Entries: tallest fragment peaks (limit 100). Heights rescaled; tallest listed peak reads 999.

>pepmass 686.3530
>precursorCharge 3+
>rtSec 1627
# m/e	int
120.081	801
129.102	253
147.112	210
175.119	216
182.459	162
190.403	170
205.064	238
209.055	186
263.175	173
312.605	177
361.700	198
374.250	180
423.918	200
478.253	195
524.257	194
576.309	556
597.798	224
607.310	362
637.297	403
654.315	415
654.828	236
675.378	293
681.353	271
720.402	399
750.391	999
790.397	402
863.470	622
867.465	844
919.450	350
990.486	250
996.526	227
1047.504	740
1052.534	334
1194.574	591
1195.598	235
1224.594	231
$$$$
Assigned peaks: 175.119 = y1 +R; 374.250 = y3 +AK; 576.309 = y5 +SD; 675.378 = y6 +V; 790.397 = y7 +D; 919.450 = y8 +E; 990.486 = y9 +A; 1047.504 = y10 +G; 524.257 = y10^2+; 1194.574 = y11 +F; 597.798 = y11^2+; 637.297 = b8; 750.391 = b9 +I; 863.470 = b10 +I; 120.081 = Imm-F
Possible sequences:
#1 GGAGHGSLIIFGAEDVSDAKR 0.99
Mods: none; Chemical formula: C88H141N27O30; Theoretical neutral mass: 2056.0338 Da; Share of listed intensity explained: 54%; Backbone bonds with an ion: 11 of 20; From protein: Propanediol utilization microcompartment protein PduB (CPZ25_010725, A0A4P9C8C6); Organism: Eubacterium maltosivorans

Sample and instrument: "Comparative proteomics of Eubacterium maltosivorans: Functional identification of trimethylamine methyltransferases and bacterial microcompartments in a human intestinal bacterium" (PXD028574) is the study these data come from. The sample originates from Eubacterium maltosivorans. Cell pellets were sonicated, reduced (DTT), denatured (urea), alkylated (acrylamide), cleaned up by PAC on speedbeads, trypsin-digested overnight; peptides analysed by nanoLC-MS/MS on an Orbitrap Exploris 480. Sample conditions: material: cells; medium: basal medium with 2.5 g/L peptone and 2.5 g/L yeast extract; treatment: betaine; dose: 20 mM; time: late exponential phase. Enzymatic digestion was performed using trypsin. Acquisition: HCD on Orbitrap Exploris 480.